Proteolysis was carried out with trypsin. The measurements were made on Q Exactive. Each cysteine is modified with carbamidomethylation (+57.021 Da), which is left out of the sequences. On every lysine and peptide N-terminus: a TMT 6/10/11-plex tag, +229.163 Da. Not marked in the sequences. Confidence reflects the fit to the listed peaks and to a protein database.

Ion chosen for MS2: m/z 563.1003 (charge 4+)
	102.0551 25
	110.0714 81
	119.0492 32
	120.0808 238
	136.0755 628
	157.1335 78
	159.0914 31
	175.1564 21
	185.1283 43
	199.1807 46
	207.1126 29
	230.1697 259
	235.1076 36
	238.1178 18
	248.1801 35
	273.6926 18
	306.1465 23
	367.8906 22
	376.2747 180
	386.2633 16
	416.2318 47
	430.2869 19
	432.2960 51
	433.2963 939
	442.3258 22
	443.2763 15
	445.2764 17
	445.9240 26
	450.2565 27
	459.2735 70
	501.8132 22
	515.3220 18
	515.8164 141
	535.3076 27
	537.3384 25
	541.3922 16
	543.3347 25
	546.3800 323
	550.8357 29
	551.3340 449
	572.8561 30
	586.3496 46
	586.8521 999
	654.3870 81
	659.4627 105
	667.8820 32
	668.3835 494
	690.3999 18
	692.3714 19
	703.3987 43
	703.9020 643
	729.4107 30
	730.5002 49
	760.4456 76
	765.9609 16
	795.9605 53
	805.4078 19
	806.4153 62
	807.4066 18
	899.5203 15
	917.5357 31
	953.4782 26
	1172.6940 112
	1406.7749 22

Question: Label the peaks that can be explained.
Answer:
- Imm-Y, 136.0755
- internal AI-CO, 157.1335
- internal AI, 185.1283
- internal AY-CO, 207.1126
- tag ion, 230.1697
- internal AY, 235.1076
- y(3)^2, 273.6926
- internal AAY, 306.1465
- y(1), 376.2747
- y(2), 433.2963
- b(6)^2, 459.2735
- b(7)^2, 515.8164
- y(3), 546.3800
- b(8)^2, 551.3340
- b(9)^2, 586.8521
- y(4), 659.4627
- b(10)^2, 668.3835
- b(11)^2, 703.9020
- y(5), 730.5002
- b(12)^2, 760.4456
- b(13)^2, 795.9605
- b(6)-H2O, 899.5203
- b(6), 917.5357
- b(9), 1172.6940

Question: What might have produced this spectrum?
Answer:
1) RPYTVAIAAYALALLGK, 0.99

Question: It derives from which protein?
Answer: Complement C3 (C3, Q2UVX4), residues 1184 to 1200; number of other genes with the same peptide: 1.